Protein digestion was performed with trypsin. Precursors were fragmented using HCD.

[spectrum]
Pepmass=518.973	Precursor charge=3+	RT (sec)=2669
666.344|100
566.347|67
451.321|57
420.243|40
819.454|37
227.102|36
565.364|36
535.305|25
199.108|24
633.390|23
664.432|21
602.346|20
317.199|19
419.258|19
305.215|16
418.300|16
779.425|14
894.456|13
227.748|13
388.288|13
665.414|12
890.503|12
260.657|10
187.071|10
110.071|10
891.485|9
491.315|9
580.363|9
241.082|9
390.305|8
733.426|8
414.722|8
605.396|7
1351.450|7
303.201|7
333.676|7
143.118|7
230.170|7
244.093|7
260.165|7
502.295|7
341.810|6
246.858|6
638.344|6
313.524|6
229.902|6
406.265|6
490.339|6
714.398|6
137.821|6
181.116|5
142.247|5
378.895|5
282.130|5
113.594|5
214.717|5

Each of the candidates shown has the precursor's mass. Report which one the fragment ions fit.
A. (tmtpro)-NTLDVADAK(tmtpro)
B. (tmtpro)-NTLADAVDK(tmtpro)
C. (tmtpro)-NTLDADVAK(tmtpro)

Choice B, (tmtpro)-NTLADAVDK(tmtpro). The counts of b and y ions that match are 3 for A, 6 for B and 4 for C.

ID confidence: 0.99
Matched peaks: 305.215: cleaved tag; 419.258: b1; 451.321: y1; 502.295: b2-H2O; 566.347: y2; 605.396: a3; 633.390: b3; 665.414: y3; 819.454: b5